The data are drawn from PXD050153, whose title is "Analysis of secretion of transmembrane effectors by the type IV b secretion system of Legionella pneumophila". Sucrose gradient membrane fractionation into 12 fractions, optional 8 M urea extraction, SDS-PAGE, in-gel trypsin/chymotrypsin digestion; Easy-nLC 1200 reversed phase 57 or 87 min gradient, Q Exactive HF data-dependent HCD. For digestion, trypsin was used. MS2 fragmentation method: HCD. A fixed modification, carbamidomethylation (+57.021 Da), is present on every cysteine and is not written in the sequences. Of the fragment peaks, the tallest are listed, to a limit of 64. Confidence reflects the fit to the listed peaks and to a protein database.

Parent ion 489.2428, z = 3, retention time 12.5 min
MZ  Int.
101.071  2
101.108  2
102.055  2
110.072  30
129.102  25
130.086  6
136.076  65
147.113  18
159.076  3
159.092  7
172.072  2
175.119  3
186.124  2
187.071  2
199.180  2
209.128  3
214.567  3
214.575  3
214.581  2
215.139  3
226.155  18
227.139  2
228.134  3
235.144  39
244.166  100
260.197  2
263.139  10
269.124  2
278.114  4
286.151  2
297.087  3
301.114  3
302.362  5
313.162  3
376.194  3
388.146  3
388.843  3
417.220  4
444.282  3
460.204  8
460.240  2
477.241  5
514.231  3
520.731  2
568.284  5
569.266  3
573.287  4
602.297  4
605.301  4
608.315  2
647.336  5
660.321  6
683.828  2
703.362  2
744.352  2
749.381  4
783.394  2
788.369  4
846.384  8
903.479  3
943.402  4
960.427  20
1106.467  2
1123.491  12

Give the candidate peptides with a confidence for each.
1. VYNGESLKDTDPK: 0.99

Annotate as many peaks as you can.
- 147.11: y1
- 244.17: y2
- 460.24: y4
- 703.36: y6
- 903.48: y8
- 602.30: y11++
- 683.83: y12++
- 263.14: b2
- 129.10: y1-H2O
- 130.09: y1-NH3
- 226.16: y2-H2O
- 227.14: y2-NH3
- 235.14: a2
- 159.08: internal GE-CO
- 172.07: internal NG
- 187.07: internal GE
- 278.11: internal YN
- 301.11: internal NGE
- 388.15: internal NGES
- 460.20: internal KDTD
- 101.11: Imm-K
- 102.06: Imm-E
- 136.08: Imm-Y

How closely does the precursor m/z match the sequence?
-2.1 ppm, based on a calculated m/z of 489.2438.

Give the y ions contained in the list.
y1, y2, y4, y6, y8, y11 and y12.